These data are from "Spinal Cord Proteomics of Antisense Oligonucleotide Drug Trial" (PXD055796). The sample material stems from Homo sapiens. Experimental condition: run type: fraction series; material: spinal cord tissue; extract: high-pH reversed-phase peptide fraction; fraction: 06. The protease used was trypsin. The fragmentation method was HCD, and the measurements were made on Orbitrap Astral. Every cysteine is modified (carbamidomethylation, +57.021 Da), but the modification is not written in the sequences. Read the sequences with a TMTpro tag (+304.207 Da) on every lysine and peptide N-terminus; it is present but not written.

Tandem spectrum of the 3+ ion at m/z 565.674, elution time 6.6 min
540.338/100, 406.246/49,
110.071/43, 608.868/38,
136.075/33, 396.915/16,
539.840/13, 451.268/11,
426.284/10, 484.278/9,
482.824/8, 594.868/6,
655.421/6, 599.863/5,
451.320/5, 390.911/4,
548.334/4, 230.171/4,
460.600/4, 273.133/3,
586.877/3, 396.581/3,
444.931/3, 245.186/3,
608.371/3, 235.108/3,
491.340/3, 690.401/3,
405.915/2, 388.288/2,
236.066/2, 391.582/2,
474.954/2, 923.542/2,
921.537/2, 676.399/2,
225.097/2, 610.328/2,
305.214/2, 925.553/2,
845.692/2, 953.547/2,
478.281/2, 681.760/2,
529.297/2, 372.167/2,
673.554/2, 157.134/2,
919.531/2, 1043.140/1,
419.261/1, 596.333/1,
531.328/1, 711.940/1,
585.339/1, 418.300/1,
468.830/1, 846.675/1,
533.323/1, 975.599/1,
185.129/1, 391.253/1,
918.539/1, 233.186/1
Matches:
1. NKLDHYAII: 98%
Modified residues: only the fixed ones
Formula: C66[13C]14H129N15[15N]4O20
Matched intensity: 56%
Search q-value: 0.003
Protein: Large ribosomal subunit protein uL23 (RPL23A, P62750)
Specificity: one end was not made by the enzyme
Residues the ladder does not order: none
Explained peaks: immonium H at 110.071, immonium Y at 136.075, internal AI-CO at 157.134, internal AI at 185.129, internal YA at 235.108, y(2) at 245.186, intact tag at 305.214, internal HYA at 372.167, b(1) at 419.261, b(2)^2+ at 426.284, b(3)^2+ at 482.824, b(4)-H2O^2+ at 531.328, b(4)^2+ at 540.338, b(5)-H2O^2+ at 599.863, b(5)^2+ at 608.868, b(6)^2+ at 690.401